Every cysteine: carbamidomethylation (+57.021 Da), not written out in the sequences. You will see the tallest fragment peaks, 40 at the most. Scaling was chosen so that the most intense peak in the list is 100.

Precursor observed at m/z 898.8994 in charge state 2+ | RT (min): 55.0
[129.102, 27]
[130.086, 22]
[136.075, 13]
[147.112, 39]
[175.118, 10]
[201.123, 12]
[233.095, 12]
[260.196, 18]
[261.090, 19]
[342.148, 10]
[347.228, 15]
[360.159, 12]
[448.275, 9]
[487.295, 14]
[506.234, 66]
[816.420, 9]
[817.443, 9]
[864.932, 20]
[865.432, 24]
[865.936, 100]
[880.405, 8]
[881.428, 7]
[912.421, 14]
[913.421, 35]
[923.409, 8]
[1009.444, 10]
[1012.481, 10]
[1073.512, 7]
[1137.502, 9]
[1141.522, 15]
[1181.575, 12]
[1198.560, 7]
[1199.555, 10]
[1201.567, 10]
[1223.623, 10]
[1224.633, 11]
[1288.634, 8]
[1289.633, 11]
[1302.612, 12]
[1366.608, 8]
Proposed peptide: EMVATQQEM[Oxidation]MDAQLR - weak, 55%; else EMVATQQEMM[Oxidation]DAQLR - weak, 45%
Protein match: NADH dehydrogenase [ubiquinone] 1 beta subcomplex subunit 7 (NDUFB7, P17568)
Protein's organism: Homo sapiens
Measured neutral mass: 1795.784 Da
Annotated peaks for the leading candidate: 175.118: y1 | 487.295: y4 | 880.405: y7 | 1009.444: y8 | 1137.502: y9 | 1366.608: y11 | 261.090: b2 | 360.159: b3 | 1201.567: y10-CH4SO | 1302.612: y11-CH4SO | 342.148: b3-H2O | 233.095: a2

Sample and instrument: Species in the dataset: Caenorhabditis elegans and Homo sapiens. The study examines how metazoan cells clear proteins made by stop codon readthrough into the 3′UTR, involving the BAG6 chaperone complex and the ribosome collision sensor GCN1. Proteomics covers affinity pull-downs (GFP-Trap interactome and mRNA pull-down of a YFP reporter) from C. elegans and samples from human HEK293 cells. The proteins had been digested by trypsin. Fragment spectra were generated by HCD and measured on Q Exactive HF.